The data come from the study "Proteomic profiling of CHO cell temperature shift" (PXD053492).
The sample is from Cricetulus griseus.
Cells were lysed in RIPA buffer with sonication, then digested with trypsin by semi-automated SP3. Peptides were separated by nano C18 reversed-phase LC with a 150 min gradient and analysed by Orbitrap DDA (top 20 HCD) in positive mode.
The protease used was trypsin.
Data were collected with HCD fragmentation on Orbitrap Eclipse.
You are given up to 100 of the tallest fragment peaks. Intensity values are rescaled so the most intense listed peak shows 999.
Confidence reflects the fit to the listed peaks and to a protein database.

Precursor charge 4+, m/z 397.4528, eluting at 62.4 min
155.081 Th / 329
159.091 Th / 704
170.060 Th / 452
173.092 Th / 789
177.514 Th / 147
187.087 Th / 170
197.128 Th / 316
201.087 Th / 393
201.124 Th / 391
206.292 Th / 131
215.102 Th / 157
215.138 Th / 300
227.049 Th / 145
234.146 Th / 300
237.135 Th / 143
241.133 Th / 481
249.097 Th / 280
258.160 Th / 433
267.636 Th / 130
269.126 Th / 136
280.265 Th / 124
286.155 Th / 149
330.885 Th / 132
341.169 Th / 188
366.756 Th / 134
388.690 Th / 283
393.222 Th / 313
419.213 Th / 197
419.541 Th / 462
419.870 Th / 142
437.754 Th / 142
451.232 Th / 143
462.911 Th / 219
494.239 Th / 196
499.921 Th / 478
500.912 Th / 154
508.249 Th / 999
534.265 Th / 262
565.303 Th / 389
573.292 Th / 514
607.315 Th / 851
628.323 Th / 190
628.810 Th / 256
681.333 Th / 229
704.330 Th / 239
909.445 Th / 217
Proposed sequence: AELQHVDLFHYSK
How sure: 0.99
Alternatives: nothing close
Modified residues: none
Formula: C73H107N19O21
Matched intensity: 34%
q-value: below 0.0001
Fragment assignments: 234.146 = y2+ +SK | 534.265 = y4+ +HY | 267.636 = y4++ | 681.333 = y5+ +F | 341.169 = y5++ | 909.445 = y7+ +DL | 573.292 = y9++ +HV | 462.911 = y11+++ +LQ | 201.087 = b2+ +AE | 628.323 = y10-H2O++ | 628.810 = y10-NH3++ | 173.092 = a2+ | 508.249 = internal ELQH